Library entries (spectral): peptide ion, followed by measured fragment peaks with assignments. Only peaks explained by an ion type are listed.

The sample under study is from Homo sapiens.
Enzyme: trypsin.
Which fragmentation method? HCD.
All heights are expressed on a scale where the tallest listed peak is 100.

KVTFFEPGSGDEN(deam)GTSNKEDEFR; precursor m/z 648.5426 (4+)
102.056 (39)[imm(E)]  120.081 (100)[imm(F)]  127.087 (17)[internal PG-28]  145.061 (9)[internal GS]  155.081 (26)[internal PG]  175.119 (33)[y(1)]  200.177 (7)[a(2)]  201.123 (8)[internal VT]  221.128 (10)[internal TF-28]  226.119 (11)[y(3)^2+]
245.076 (8)[internal DE]  249.124 (17)[internal TF]  277.119 (13)[internal FE]  322.188 (38)[y(2)]  396.192 (9)[internal TFF]  414.163 (13)[internal PGSGD]  448.291 (7)[a(4)]  451.231 (25)[y(3)]  476.288 (26)[b(4)]  566.256 (21)[y(4)]
591.774 (17)[y(10)^2+]  595.361 (7)[a(5)]  613.927 (7)[y(17)^3+]  623.356 (17)[b(5)]  695.297 (26)[y(5)]  704.803 (8)[y(12)-18^2+]  713.813 (7)[y(12)^2+]  724.400 (9)[a(6)]  752.399 (16)[b(6)]  823.396 (13)[y(6)]
843.354 (10)[y(15)^2+]  863.349 (7)[y(16)-17^2+]  871.865 (14)[y(16)^2+]  920.390 (11)[y(17)^2+]  937.433 (10)[y(7)]  1024.472 (15)[y(8)]  1182.544 (15)[y(10)]
Estimated probability: 0.99